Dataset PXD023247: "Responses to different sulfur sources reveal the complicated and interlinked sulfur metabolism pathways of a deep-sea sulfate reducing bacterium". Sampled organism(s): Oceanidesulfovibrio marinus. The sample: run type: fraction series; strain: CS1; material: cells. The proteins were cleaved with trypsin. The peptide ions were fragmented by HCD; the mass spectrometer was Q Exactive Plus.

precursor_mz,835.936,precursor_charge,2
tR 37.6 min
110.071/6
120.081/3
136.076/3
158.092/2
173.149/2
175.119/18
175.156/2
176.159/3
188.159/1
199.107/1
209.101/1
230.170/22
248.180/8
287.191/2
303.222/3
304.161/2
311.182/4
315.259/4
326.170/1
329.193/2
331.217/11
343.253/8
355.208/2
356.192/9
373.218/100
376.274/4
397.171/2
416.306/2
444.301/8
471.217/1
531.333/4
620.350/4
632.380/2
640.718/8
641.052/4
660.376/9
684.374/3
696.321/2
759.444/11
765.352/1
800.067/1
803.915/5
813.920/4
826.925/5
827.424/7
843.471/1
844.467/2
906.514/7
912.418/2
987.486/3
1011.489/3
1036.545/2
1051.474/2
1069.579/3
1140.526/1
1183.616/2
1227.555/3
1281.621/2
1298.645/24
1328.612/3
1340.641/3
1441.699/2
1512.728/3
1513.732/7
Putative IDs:
* [+229.1629]-TLSEVFYNDPTR 99%
PTMs: a TMT 6/10/11-plex tag on the N-terminus
Elemental formula: C72[13C]4H116N17[15N]O24
Theoretical neutral mass: 1669.8514 Da
Bond coverage: 10 of 11
Measured neutral mass: 1669.857 Da
Order not fixed by the main ion series: P10-T11
Ions assigned: 373.218 = y3 | 1298.645 = b9 | 230.170 = whole tag | 175.119 = y1 | 331.217 = b1 | 759.444 = b5 | 660.376 = b4 | 356.192 = y3-17 | 444.301 = b2 | 906.514 = b6 | 827.424 = precursor-17^2 | 826.925 = precursor-18^2 | 531.333 = b3 | 136.076 = immonium Y | 1227.555 = y10 | 1340.641 = y11 | 303.222 = a1 | 1011.489 = y8 | 120.081 = immonium F | 1069.579 = b7 | 355.208 = y3-18 | 912.418 = y7 | 1281.621 = b9-17 | 1183.616 = b8 | 158.092 = y1-17 | 416.306 = a2 | 632.380 = a4 | 765.352 = y6 | 471.217 = y4-17 | 1140.526 = y9 | 199.107 = internal PT